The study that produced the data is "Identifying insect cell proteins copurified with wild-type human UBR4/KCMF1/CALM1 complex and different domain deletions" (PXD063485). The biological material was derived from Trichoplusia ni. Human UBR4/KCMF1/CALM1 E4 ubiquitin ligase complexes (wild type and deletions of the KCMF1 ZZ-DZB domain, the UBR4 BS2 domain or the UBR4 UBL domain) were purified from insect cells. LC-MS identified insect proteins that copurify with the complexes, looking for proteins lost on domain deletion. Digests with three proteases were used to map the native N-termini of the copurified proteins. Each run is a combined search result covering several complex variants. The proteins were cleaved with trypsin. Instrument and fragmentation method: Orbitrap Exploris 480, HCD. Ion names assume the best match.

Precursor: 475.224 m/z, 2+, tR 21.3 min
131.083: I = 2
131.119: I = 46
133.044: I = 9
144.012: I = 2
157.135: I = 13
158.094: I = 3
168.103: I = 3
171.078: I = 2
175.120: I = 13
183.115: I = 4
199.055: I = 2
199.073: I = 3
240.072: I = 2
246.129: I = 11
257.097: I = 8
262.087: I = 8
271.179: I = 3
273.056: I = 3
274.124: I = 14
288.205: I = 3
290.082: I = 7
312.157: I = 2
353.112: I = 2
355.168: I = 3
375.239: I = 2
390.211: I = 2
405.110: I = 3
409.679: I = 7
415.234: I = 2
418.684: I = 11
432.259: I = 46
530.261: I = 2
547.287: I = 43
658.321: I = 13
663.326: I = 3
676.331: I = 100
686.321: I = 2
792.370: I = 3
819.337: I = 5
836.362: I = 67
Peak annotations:
ion	m/z
y(1) +R	175.120
y(2) +L	288.205
y(3) +S	375.239
y(4) +G	432.259
y(5) +D	547.287
y(6) +E	676.331
y(7) +C[+57.0215]	836.362
y(7)²⁺	418.684
b(2) +LC[+57.0215]	274.124
y(1)-NH3	158.094
y(2)-NH3	271.179
y(4)-NH3	415.234
y(5)-NH3	530.261
y(6)-H2O	658.321
y(7)-NH3	819.337
y(7)-H2O²⁺	409.679
a(2)	246.129
internal C[+57.0215]E-CO	262.087
internal C[+57.0215]E	290.082
internal C[+57.0215]ED	405.110
immonium C(cam)	133.044
ID: LC[+57.0215]EDGSLR (secure, 99%)
Mods: carbamidomethylation on C2 | Molecular formula: C37H64N12O15S | Explained intensity: 78% | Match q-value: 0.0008 | Protein: Protein purity of essence (LOC113494523, A0A7E5VK81) | Protein's organism: Trichoplusia ni | Termini: one end was not made by the enzyme